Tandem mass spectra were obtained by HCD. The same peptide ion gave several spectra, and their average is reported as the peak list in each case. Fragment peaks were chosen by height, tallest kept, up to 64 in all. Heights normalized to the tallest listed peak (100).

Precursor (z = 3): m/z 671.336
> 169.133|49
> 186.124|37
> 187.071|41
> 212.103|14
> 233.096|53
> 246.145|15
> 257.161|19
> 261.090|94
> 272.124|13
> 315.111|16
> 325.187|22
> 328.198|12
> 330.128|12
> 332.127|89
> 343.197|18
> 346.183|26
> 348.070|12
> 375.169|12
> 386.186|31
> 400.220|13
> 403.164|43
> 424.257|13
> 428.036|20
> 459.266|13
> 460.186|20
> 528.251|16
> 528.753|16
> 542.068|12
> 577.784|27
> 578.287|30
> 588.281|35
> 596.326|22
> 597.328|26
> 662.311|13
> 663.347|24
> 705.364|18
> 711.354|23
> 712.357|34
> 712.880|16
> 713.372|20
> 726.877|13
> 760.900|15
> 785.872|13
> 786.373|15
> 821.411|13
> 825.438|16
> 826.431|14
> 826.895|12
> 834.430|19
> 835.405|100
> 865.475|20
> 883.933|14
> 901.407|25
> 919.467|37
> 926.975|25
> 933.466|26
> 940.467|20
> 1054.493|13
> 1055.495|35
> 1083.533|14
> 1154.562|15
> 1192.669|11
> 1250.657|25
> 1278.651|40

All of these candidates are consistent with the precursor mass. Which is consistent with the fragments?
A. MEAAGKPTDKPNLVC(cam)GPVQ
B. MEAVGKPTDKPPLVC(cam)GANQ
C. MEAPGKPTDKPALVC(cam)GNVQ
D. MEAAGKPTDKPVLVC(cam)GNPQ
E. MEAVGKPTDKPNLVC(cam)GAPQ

Select A (MEAAGKPTDKPNLVC(cam)GPVQ).

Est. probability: 0.99
Matched peaks: y2 (246.15); y3 (343.20); y4 (400.22); b2 (261.09); b3 (332.13); b4 (403.16); b5 (460.19); b6 (588.28); b9 (901.41); b14++ (726.88); b16++ (835.41); b17++ (883.93); b18++ (933.47); y3-H2O (325.19); b16-NH3++ (826.90); a2 (233.10); a4 (375.17); int(AGK) (257.16); int(EAA) (272.12); int(C(cam)GP) (315.11); int(AAGK) (328.20); int(PNLV) (424.26)